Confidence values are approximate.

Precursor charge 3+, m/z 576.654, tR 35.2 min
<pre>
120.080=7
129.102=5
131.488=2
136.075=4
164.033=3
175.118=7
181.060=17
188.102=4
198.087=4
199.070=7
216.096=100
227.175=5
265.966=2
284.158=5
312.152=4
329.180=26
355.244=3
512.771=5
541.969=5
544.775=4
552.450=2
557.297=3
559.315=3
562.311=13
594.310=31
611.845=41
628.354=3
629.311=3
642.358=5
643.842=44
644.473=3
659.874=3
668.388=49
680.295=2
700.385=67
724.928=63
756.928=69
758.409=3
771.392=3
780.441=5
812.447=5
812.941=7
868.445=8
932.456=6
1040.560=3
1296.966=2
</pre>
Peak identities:
ion	m/z
y1	175.118
y5	559.315
y9++	544.775
y10++	594.310
y11++	643.842
y12++	700.385
y13++	756.928
b2	216.096
b3	329.180
y7-CH4SO	771.392
y8-CH4SO	868.445
y10-CH4SO++	562.311
y11-CH4SO++	611.845
y12-CH4SO++	668.388
y13-CH4SO++	724.928
y14-NH3++	812.447
b2-H2O	198.087
b2-NH3	199.070
b3-NH3	312.152
a2	188.102
int. LL	227.175
int. VVR	355.244
Possible identities:
1) SQLLVVRPEM[Oxidation]PSSLR | 99%
Mods: oxidation on M10; Monoisotopic mass: 1726.9400 Da; Intensity explained: 84%; Bond coverage: 7 of 14; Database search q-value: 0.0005; Observed mass: 1726.940 Da; Order taken from the database: S1-Q2, R7-M10, P11-L14

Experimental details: Source organism: Caenorhabditis elegans. Sample conditions: material: embryos; treatment: heat stress (26 °C); extract: GFP-Trap immunoprecipitation. Proteins were digested with trypsin. Recorded with HCD fragmentation (instrument: Orbitrap Exploris 480).